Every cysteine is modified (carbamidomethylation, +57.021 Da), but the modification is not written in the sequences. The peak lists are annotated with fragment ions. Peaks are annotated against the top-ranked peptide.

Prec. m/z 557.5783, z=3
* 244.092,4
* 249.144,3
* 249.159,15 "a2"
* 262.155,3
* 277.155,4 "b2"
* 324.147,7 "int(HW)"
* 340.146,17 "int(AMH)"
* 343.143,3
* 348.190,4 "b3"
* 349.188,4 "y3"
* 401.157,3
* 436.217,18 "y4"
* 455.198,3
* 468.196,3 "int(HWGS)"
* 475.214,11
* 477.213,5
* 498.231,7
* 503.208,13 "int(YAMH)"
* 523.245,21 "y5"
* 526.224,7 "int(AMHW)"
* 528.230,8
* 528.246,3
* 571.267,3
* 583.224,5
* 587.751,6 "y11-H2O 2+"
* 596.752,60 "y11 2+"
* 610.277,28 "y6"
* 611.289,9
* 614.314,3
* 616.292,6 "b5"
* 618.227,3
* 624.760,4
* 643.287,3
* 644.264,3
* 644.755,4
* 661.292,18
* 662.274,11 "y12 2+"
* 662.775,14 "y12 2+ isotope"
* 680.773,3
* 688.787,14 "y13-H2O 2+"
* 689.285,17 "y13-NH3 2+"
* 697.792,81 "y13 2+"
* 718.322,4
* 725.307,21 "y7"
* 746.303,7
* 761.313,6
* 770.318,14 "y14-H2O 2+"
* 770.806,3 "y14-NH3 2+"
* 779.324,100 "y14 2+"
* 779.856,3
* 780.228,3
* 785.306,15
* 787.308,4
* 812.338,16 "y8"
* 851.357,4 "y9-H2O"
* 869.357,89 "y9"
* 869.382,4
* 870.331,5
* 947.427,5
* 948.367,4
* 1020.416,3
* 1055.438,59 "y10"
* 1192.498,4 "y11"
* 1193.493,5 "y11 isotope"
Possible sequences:
- IYAMHWGSDSSSSSR (confidence 0.99)
PTMs: none
Mass error: -1.4 ppm
Intensity explained: 79%
Cleavages seen: 12 of 14
Precursor neutral mass: 1669.713 Da
Order not fixed by the main ion series: S13-R15

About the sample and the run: Species: Adineta vaga. Experimental condition: material: whole animal soluble protein extract. Cleavage enzyme: trypsin. Instrument = timsTOF Pro.